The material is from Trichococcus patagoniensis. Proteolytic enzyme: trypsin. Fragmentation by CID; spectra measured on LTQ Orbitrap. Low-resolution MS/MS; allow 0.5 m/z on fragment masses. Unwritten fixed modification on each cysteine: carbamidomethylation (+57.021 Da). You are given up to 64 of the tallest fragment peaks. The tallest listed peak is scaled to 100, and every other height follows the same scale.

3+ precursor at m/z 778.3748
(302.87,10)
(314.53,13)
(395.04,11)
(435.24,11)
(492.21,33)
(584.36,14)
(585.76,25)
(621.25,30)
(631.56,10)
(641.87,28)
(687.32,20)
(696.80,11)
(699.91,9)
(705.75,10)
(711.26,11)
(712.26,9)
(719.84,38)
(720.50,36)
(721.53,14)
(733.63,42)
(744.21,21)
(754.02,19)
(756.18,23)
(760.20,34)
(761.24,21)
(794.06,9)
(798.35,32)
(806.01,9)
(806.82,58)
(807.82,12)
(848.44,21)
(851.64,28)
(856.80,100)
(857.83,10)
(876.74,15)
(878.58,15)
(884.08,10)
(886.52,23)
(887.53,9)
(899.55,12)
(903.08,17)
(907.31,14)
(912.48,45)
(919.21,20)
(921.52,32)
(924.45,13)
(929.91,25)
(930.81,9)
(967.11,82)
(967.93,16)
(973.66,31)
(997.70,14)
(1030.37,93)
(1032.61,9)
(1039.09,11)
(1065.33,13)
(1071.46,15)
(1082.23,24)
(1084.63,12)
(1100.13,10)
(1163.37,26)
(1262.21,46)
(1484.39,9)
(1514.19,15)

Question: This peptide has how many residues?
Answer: Peptide length = 21 residues.

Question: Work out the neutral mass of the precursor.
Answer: The m/z less the proton mass (1.00728), all multiplied by 3, is 2332.103 Da.

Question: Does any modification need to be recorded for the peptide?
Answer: Yep: oxidation on M10 and oxidation on M13.

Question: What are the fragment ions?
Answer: y3+ = 395.04 | y4+ = 492.21 | y10++ = 585.76 | y5+ = 621.25 | b13++ = 705.75 | y6+ = 720.50 | y6+ 13C = 721.53 | b14++ = 733.63 | b15-H2O++ = 798.35 | b16++ = 856.80 | y8-NH3+ = 907.31 | b17-H2O++ = 912.48 | b17++ = 921.52 | y8+ = 924.45 | y17++ = 973.66 | y9+ = 1071.46 | y19++ = 1082.23 | b11+ = 1163.37

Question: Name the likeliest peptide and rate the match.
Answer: GLSESQATEM(+15.99)IVM(+15.99)GFVEPFTK
Reliability: 99%

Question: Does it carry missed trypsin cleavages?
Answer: Missed cleavages: none.

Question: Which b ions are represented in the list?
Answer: b11, b13, b14, b16 and b17.

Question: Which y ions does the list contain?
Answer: y3, y4, y5, y6, y8, y9, y10, y17 and y19.